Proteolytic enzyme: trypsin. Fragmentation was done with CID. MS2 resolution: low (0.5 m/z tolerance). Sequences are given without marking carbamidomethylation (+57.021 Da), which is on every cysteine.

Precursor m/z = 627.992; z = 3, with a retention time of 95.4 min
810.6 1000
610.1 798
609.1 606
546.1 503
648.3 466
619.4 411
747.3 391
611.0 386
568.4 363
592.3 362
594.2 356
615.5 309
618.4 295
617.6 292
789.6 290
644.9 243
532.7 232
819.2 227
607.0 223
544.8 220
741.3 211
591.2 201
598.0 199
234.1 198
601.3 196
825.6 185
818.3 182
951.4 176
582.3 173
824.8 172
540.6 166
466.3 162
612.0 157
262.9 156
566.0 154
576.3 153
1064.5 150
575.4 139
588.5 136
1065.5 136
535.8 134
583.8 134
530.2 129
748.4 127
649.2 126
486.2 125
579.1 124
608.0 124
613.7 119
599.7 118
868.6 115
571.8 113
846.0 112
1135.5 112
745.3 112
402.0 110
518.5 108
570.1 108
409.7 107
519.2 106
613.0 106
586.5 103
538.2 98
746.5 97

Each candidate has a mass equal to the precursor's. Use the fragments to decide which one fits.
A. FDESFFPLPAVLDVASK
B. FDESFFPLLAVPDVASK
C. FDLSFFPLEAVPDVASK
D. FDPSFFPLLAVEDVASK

The answer is D, FDPSFFPLLAVEDVASK.

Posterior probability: 0.99
Fragment matches:
- 234.1: y2
- 409.7: y8++
- 466.3: y9++
- 519.2: y5
- 532.7: b9++
- 568.4: b10++
- 571.8: y11++
- 594.2: b5
- 609.1: b11-H2O++
- 644.9: y12++
- 648.3: y6
- 649.2: y6 isotope
- 741.3: b6
- 747.3: y7
- 748.4: y7 isotope
- 789.6: b14++
- 810.6: y15++
- 818.3: y8
- 824.8: b15++
- 868.6: b16++
- 951.4: b8
- 1064.5: b9
- 1135.5: b10